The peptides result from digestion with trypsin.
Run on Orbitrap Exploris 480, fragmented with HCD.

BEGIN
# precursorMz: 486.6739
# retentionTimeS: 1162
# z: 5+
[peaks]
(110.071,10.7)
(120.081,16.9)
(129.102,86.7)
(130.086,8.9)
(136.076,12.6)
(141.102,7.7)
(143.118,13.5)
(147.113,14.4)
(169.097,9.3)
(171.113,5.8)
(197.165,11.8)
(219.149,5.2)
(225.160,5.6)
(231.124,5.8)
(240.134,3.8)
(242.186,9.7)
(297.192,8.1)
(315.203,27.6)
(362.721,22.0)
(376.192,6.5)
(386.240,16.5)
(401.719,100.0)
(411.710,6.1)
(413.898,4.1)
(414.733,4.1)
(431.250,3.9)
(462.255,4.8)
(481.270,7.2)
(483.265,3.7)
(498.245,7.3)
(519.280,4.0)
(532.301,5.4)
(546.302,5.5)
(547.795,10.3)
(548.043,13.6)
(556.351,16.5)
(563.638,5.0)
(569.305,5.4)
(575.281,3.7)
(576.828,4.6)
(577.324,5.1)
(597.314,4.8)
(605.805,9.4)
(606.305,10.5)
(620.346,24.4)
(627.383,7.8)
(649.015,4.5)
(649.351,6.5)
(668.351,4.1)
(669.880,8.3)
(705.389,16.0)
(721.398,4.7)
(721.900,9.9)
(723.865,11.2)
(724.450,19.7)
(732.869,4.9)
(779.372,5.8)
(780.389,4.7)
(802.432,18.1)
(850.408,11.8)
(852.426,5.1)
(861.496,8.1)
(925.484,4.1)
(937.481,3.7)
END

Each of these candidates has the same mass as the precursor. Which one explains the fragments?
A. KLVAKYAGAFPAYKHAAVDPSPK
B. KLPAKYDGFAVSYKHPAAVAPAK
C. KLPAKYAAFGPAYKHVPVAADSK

The answer is B. Ion matches (b and y): 2 for A, 15 for B and 3 for C.

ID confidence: 99%
Peak assignments: 147.113 y1 +K, 315.203 y3 +PA, 386.240 y4 +A, 627.383 y7 +AAV, 362.721 y8(2+) +P, 861.496 y9 +H, 431.250 y9(2+), 576.828 y11(2+) +YK, 620.346 y12(2+) +S, 413.898 y12(3+), 669.880 y13(2+) +V, 242.186 b2 +KL, 546.302 b10(2+), 569.305 b15(3+), 649.015 b18(3+) +PAA, 129.102 y1-H2O, 130.086 y1-NH3, 297.192 y3-H2O, 937.481 y18-H2O(2+), 225.160 b2-NH3, 483.265 parent-NH3(5+), 240.134 int PAA, 575.281 int PAKYD, 110.071 immonium H, 120.081 immonium F, 136.076 immonium Y, 649.351 b18(3+) iso1